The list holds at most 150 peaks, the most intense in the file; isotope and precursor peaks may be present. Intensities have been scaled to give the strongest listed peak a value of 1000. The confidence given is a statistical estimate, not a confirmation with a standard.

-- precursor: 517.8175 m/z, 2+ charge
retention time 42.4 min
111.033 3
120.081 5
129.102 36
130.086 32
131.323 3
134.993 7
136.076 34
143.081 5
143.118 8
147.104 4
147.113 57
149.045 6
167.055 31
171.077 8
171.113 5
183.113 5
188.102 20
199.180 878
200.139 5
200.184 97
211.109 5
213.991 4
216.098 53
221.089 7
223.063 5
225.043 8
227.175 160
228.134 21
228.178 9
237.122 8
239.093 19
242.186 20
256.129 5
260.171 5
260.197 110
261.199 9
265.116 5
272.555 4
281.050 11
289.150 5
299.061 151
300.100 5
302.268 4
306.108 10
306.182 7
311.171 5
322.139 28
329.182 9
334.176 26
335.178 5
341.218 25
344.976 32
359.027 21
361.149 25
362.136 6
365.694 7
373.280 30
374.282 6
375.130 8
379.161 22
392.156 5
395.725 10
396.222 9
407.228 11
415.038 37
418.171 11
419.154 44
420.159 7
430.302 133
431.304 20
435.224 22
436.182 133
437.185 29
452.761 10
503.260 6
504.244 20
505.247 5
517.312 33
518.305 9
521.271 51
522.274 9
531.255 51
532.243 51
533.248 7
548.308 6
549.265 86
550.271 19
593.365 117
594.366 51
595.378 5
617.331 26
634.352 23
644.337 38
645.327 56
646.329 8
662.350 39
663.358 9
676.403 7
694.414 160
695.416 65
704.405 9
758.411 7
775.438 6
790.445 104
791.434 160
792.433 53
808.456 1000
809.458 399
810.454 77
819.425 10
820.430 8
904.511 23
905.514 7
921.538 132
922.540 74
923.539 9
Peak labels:
mz,ion
147.113,y1 +K
260.197,y2 +L
373.280,y3 +I
430.302,y4 +G
593.365,y5 +Y
694.414,y6 +T
808.456,y7 +N
921.538,y8 +I
227.175,b2 +LI
341.218,b3 +N
662.350,b6 +TYG
775.438,b7 +I
129.102,y1-H2O
130.086,y1-NH3
242.186,y2-H2O
676.403,y6-H2O
790.445,y7-H2O
791.434,y7-NH3
395.725,y7-H2O^2+
396.222,y7-NH3^2+
904.511,y8-NH3
452.761,y8-NH3^2+
644.337,b6-H2O
645.327,b6-NH3
758.411,b7-NH3
199.180,a2
634.352,a6
143.118,internal GI-CO
171.113,internal GI
188.102,internal NT-CO
200.139,internal IN-CO
216.098,internal NT
228.134,internal IN
237.122,internal TY-CO
265.116,internal TY
311.171,internal INT-H2O
322.139,internal TYG
329.182,internal INT
334.176,internal YGI
361.149,internal NTY-H2O
379.161,internal NTY
435.224,internal TYGI
436.182,internal NTYG
136.076,imm Y
200.184,a2 M+1
228.178,b2 M+1
261.199,y2 M+1
335.178,internal YGI M+1
374.282,y3 M+1
431.304,y4 M+1
437.185,internal NTYG M+1
594.366,y5 M+1
646.329,b6-NH3 M+1
663.358,b6 M+1
695.416,y6 M+1
792.433,y7-NH3 M+1
809.458,y7 M+1
810.454,y7 M+2
905.514,y8-NH3 M+1
922.540,y8 M+1
923.539,y8 M+2
Proposed sequence: LINTYGILK
Match confidence: 99%
Could also be: none
Modifications: none; Chemical formula: C49H83N11O13; Calculated mass: 1033.6172 Da; Precursor error: +3.2 ppm; Explained intensity: 84%; Bond coverage: 8 of 8; Source protein: Speriolin-like protein (SPATC1L, Q9H0A9); Measured neutral mass: 1033.620 Da

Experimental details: The biological material was derived from Homo sapiens. The data were collected using HCD fragmentation.